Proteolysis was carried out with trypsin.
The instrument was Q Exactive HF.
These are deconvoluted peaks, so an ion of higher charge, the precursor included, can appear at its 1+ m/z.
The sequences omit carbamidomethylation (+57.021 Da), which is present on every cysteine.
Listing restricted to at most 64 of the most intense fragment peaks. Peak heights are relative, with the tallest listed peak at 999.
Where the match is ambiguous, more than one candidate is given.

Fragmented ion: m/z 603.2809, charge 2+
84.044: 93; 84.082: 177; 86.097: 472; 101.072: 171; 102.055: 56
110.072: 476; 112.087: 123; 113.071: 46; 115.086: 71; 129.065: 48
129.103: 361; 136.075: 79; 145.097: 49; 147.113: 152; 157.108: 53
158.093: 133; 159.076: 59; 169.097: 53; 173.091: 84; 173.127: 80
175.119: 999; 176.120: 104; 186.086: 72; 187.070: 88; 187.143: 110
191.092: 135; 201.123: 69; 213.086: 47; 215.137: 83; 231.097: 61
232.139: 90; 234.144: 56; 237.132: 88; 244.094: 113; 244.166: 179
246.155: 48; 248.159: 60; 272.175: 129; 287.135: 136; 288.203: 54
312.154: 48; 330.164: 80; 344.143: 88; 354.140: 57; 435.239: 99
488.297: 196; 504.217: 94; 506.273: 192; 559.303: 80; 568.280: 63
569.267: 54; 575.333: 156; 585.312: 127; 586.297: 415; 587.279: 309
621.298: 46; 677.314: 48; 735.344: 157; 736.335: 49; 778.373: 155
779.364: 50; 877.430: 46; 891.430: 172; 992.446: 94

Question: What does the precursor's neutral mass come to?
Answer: The value is 1204.547 Da, the product of (m/z − 1.00728) and 2.

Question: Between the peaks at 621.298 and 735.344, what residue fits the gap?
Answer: The residue mass of asparagine (N) is 114.043, which matches the gap of 114.046.

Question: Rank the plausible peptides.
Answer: ADQGVNDAPYR 99%

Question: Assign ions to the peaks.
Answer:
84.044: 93 [imm Q-17]; 84.082: 177 [?]; 86.097: 472 [?]; 101.072: 171 [imm Q]; 102.055: 56 [?]
110.072: 476 [?]; 112.087: 123 [imm R-17]; 113.071: 46 [?]; 115.086: 71 [?]; 129.065: 48 [?]
129.103: 361 [?]; 136.075: 79 [imm Y]; 145.097: 49 [?]; 147.113: 152 [?]; 157.108: 53 [y1-18]
158.093: 133 [y1-17]; 159.076: 59 [a2]; 169.097: 53 [?]; 173.091: 84 [?]; 173.127: 80 [?]
175.119: 999 [y1]; 176.120: 104 [?]; 186.086: 72 [?]; 187.070: 88 [b2]; 187.143: 110 [?]
191.092: 135 [?]; 201.123: 69 [?]; 213.086: 47 [?]; 215.137: 83 [?]; 231.097: 61 [?]
232.139: 90 [?]; 234.144: 56 [?]; 237.132: 88 [?]; 244.094: 113 [?]; 244.166: 179 [?]
246.155: 48 [?]; 248.159: 60 [?]; 272.175: 129 [?]; 287.135: 136 [a3]; 288.203: 54 [?]
312.154: 48 [?]; 330.164: 80 [?]; 344.143: 88 [?]; 354.140: 57 [b4-18]; 435.239: 99 [y3]
488.297: 196 [?]; 504.217: 94 [?]; 506.273: 192 [y4]; 559.303: 80 [?]; 568.280: 63 [?]
569.267: 54 [?]; 575.333: 156 [?]; 585.312: 127 [?]; 586.297: 415 [?]; 587.279: 309 [?]
621.298: 46 [y5]; 677.314: 48 [?]; 735.344: 157 [y6]; 736.335: 49 [?]; 778.373: 155 [?]
779.364: 50 [?]; 877.430: 46 [?]; 891.430: 172 [y8]; 992.446: 94 [?]

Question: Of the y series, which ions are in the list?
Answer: y1, y3, y4, y5, y6 and y8.

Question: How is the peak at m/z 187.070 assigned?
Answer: m/z 187.070, ion b2, the first 2 residues (AD), charge 1+.

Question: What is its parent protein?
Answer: nitrate reductase (quinone) (narG1, A0ABY3YTN7), residues 31 to 41.